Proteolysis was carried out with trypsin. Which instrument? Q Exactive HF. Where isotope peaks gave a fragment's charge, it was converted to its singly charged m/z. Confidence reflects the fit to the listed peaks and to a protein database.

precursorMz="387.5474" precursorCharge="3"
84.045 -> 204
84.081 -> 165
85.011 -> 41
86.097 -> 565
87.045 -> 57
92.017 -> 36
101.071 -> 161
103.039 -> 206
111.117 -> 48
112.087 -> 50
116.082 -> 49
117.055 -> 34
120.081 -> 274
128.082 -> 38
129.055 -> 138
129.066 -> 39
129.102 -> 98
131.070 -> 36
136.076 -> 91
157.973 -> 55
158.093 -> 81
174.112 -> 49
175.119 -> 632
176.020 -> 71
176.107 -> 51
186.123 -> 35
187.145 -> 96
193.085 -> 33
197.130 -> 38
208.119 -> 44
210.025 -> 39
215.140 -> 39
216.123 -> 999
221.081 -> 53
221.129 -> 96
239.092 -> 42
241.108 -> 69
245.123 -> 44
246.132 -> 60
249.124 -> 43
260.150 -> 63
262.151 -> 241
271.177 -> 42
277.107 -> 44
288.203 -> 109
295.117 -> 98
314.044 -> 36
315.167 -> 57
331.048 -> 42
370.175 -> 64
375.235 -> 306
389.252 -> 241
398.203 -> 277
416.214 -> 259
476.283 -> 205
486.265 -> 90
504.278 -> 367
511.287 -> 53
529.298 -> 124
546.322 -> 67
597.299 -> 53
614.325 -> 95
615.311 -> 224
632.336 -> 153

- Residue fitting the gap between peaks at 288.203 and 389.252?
  The distance between the peaks is 101.049, which fits the residue mass of threonine (T), 101.048.

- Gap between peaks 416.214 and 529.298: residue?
  Between the peaks lies a gap of 113.084, matching leucine or isoleucine (L/I), for which the residue mass is 113.084.

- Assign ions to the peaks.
  175.119 [y1+ +R], 288.203 [y2+ +I], 389.252 [y3+ +T], 504.278 [y4+ +D], 632.336 [y5+ +Q], 186.123 [b2+ +KG], 315.167 [b3+ +E], 416.214 [b4+ +T], 529.298 [b5+ +L], 158.093 [y1-NH3+], 271.177 [y2-NH3+], 486.265 [y4-H2O+], 614.325 [y5-H2O+], 615.311 [y5-NH3+], 398.203 [b4-H2O+], 511.287 [b5-H2O+], 187.145 [internal-TL-CO], 197.130 [internal-TL-H2O], 215.140 [internal-TL], 84.045 [imm E-H2O], 84.081 [imm K-NH3], 86.097 [imm L/I], 101.071 [imm Q], 112.087 [imm R-NH3]

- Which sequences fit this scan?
  * KGETLQDTIR (prob. 99%)

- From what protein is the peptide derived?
  Multifunctional protein URA2 (URA2, P07259, Saccharomyces cerevisiae), residues 1990 to 1999.

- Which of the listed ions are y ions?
  y1, y2, y3, y4 and y5.

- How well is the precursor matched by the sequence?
  Error in ppm: +0.6 (calculated m/z 387.5472).